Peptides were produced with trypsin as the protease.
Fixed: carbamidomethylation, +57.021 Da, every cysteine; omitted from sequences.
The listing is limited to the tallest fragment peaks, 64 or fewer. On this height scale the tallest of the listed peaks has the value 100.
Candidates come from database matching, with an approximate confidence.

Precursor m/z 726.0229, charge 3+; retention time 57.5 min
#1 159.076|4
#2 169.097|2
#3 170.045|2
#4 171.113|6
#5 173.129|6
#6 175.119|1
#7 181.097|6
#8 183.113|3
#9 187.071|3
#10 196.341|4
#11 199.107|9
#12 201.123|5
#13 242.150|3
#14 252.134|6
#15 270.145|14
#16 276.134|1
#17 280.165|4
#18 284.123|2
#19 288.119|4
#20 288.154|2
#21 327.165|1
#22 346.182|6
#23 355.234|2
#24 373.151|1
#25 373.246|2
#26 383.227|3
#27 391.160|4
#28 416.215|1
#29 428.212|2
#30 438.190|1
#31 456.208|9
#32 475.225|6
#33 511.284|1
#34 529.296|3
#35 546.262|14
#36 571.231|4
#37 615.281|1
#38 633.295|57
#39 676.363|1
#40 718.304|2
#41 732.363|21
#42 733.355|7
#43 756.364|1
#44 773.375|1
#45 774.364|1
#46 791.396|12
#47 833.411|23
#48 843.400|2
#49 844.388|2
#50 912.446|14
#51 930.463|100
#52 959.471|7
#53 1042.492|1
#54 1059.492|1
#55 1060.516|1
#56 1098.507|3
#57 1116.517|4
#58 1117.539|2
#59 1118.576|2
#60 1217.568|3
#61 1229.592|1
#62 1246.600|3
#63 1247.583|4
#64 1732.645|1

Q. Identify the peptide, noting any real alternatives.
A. LSSIQFDPATGEPTVSAENGR
Reliability: high

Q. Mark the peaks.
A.
930.46  y9
633.30  y6
833.41  y8
732.36  y7
912.45  y9-H2O
546.26  y5
270.15  b3-H2O
791.40  b7
456.21  int PATGE
199.11  int PT
959.47  b9
181.10  int PT-H2O
475.23  y4
346.18  y3
173.13  a2
171.11  int PT-CO
201.12  b2
1116.52  y11
159.08  int TG
288.12  int TGE
391.16  int QFD
1217.57  y12
1098.51  y11-H2O
187.07  int GE
383.23  b4-H2O
1246.60  b12
529.30  b5
242.15  int IQ
183.11  b2-H2O
1117.54  b11
169.10  int PA
288.15  b3
284.12  int DPA
1059.49  y10
511.28  b5-H2O
676.36  b6
615.28  y6-H2O
773.38  b7-H2O
1060.52  b10
175.12  y1
416.22  int SSIQ
327.17  int PATG
1042.49  y10-NH3
276.13  int QF
774.36  b7-NH3

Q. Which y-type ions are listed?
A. y1, y3, y4, y5, y6, y7, y8, y9, y10, y11 and y12.